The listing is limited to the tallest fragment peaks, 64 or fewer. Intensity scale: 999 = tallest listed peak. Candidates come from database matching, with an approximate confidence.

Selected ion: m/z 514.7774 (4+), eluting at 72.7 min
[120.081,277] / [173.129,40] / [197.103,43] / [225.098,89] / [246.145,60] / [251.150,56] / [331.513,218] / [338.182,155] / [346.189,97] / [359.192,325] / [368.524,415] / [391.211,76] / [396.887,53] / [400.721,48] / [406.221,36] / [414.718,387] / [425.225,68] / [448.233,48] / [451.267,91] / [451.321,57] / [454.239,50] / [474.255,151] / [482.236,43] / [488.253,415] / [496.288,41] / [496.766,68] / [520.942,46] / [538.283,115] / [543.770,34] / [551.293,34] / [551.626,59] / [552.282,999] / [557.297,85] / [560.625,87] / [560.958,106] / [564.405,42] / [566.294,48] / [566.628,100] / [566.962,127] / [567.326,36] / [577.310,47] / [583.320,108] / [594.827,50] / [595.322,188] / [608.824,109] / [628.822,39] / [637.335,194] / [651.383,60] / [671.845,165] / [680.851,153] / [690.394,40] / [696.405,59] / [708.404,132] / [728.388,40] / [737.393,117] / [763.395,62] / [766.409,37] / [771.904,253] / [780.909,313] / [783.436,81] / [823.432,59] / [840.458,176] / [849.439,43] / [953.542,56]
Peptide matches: {"(tmtpro)-DRDHFQLGSLSHLLN": 0.99}
PTMs: a TMTpro tag on the N-terminus; Calculated mass: 2055.0822 Da; Precursor error: -0.8 ppm; Share of listed intensity explained: 71%; Species: Mus musculus; Termini: one end was not made by the enzyme; Order taken from the database: D1-D3, L14-N15
Fragment matches:
y2 +LN	246.15
y4 +HL	496.29
y5 +S	583.32
y6 +L	696.41
y7 +S	783.44
y8 +G	840.46
y9 +L	953.54
b3²⁺ +(tmtpro)-DRD	346.19
b4²⁺ +H	414.72
b5²⁺ +F	488.25
b6²⁺ +Q	552.28
b6³⁺	368.52
b7²⁺ +L	608.82
b7³⁺	406.22
b8²⁺ +G	637.34
b8³⁺	425.23
b9²⁺ +S	680.85
b9³⁺	454.24
b10²⁺ +L	737.39
b11²⁺ +S	780.91
b11³⁺	520.94
b12²⁺ +H	849.44
b12³⁺	566.63
y5-NH3	566.29
y7-NH3	766.41
y8-NH3	823.43
b6-NH3²⁺	543.77
b8-NH3²⁺	628.82
b9-H2O²⁺	671.85
b10-H2O²⁺	728.39
b11-H2O²⁺	771.90
SH-CO internal	197.10
SH internal	225.10
HL internal	251.15
LSH internal	338.18
LSHL internal	451.27
imm(F)	120.08
b12³⁺ iso1	566.96

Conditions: Sample species: Mus musculus. Sample conditions: extract: streptavidin-enriched biotinylated proteins; fraction: fraction 7. Proteolytic enzyme: trypsin. Spectra were acquired by HCD fragmentation.